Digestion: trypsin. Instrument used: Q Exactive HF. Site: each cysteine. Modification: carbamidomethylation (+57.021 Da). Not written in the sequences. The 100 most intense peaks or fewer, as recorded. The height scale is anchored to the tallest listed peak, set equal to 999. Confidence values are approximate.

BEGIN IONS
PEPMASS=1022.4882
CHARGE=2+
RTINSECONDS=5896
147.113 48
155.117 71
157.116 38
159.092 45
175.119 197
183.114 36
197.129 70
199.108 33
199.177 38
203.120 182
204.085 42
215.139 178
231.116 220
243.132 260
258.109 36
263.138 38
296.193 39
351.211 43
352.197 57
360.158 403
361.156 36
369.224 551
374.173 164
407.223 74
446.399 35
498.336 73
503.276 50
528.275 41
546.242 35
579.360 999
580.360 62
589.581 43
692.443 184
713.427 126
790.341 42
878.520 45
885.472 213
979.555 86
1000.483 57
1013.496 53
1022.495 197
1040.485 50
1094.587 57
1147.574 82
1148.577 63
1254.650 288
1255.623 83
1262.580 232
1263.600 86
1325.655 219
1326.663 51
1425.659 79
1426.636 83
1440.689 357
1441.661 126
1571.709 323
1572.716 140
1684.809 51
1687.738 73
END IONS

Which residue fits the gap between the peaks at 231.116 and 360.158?
The spacing comes out at 129.042. That corresponds to glutamate (E), residue mass 129.043.

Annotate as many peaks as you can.
  159.09 Imm-W
  175.12 y1
  203.12 a2
  215.14 int(EL-CO)
  231.12 b2
  243.13 int(EL)
  351.21 y3-H2O
  352.20 y3-NH3
  360.16 b3
  369.22 y3
  374.17 int(MEL)
  579.36 y5
  580.36 y5 13C
  692.44 y6
  790.34 b7
  878.52 y7
  1094.59 y9
  1325.66 y11
  1326.66 y11 13C
  1440.69 y12
  1684.81 y14

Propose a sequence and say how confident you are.
- VMELMDACDTWIPLPPR, probability 0.99